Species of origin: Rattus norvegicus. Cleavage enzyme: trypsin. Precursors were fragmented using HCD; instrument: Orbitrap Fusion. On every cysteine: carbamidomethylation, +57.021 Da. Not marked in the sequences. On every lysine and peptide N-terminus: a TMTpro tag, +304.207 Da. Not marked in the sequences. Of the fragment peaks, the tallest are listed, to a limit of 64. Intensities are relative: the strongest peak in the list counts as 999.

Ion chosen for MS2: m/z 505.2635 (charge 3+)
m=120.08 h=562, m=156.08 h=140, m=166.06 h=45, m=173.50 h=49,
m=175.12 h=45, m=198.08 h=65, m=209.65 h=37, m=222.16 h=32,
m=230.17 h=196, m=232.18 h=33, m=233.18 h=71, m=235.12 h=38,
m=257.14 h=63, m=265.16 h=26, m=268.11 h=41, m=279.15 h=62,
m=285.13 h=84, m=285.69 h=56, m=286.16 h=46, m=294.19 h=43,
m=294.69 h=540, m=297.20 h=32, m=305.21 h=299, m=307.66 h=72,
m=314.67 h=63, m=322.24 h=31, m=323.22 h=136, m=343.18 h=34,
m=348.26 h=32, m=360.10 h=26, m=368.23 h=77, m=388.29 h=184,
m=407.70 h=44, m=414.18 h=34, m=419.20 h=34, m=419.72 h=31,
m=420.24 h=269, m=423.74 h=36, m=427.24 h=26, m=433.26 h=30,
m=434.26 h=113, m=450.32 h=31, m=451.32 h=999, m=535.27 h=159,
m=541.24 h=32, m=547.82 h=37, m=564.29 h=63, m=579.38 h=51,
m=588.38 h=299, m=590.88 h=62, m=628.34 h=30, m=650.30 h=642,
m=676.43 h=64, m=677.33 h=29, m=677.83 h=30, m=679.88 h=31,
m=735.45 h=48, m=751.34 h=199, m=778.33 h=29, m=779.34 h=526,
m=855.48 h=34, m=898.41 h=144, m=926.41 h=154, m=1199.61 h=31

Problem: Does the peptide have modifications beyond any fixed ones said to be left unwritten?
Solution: No, none to report.

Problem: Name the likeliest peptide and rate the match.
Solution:
  DDDEFHK	99%

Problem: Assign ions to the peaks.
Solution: 451.32 (y1), 588.38 (y2), 294.69 (y2²⁺), 735.45 (y3), 368.23 (y3²⁺), 420.24 (b1), 535.27 (b2), 650.30 (b3), 779.34 (b4), 926.41 (b5), 423.74 (y4-H2O²⁺), 751.34 (a4), 898.41 (a5), 257.14 (int. FH-CO), 285.13 (int. FH), 360.10 (int. DDE), 414.18 (int. EFH), 120.08 (Imm-F), 305.21 (tag ion)